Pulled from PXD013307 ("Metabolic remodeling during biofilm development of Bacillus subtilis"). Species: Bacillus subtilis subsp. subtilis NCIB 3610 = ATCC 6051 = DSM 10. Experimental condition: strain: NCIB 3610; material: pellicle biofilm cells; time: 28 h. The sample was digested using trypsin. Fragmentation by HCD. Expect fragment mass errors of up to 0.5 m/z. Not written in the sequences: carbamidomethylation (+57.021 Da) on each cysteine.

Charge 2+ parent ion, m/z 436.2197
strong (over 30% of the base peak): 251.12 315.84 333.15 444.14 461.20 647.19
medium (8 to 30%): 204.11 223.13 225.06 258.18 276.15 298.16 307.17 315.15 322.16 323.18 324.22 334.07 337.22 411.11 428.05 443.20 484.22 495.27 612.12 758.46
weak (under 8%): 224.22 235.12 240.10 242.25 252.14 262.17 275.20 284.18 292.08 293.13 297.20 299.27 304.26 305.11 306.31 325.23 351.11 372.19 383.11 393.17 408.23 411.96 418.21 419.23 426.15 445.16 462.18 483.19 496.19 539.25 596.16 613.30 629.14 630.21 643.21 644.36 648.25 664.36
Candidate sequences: {"[Gln->pyro-Glu]-QLWQGEK": "confident"}
PTMs: cyclisation to pyroglutamate on the N-terminus
Share of listed intensity explained: 49%
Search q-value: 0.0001
Taxon: Bacillus subtilis
Observed mass: 870.425 Da
Residues the ladder does not order: Q1-L2, E6-K7
Identified fragments: {"333.15": "y3", "444.14": "y4-NH3", "461.20": "y4", "647.19": "y5", "315.15": "y3-H2O or y5-H2O²⁺", "411.11": "b3", "443.20": "y4-H2O", "258.18": "y2-H2O", "225.06": "b2", "276.15": "y2", "383.11": "a3", "445.16": "y4-NH3 iso1", "630.21": "y5-NH3", "462.18": "y4 iso1", "411.96": "b3 iso1", "648.25": "y5 iso1", "596.16": "b5", "393.17": "b3-H2O", "539.25": "b4"}